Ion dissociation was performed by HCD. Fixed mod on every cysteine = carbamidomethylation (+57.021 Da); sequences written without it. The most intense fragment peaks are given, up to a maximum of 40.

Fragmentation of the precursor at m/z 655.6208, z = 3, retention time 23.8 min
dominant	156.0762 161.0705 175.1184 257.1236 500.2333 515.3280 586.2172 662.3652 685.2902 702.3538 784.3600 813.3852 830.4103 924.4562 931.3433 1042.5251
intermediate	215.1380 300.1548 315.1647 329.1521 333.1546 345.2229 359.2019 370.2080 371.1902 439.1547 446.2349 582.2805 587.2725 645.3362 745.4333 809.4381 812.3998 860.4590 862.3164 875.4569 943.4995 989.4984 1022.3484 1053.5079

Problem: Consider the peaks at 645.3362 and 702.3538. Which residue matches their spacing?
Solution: The gap comes to 57.0176. The residue that fits is glycine (G), residue mass 57.0215.

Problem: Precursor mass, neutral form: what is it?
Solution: The m/z less the proton mass (1.00728), all multiplied by 3, is 1963.841 Da.

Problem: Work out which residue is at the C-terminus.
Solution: Histidine, written H.

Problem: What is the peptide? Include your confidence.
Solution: [Acetyl]-KEAESCDCLQGFQLTH
Confidence: near certain, 99%

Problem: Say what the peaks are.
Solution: y6 (702.3538) | y7-17 (813.3852) | b4 (500.2333) | y2 (257.1236) | y1 (156.0762) | y7 (830.4103) | b2 (300.1548) | b8 (1022.3484) | b7 (862.3164) | y3 (370.2080) | b3 (371.1902) | int(LT) (215.1380) | y5 (645.3362) | int(QGF) (333.1546) | y8 (943.4995) | y7-18 (812.3998) | b5 (587.2725) | int(LQGF) (446.2349)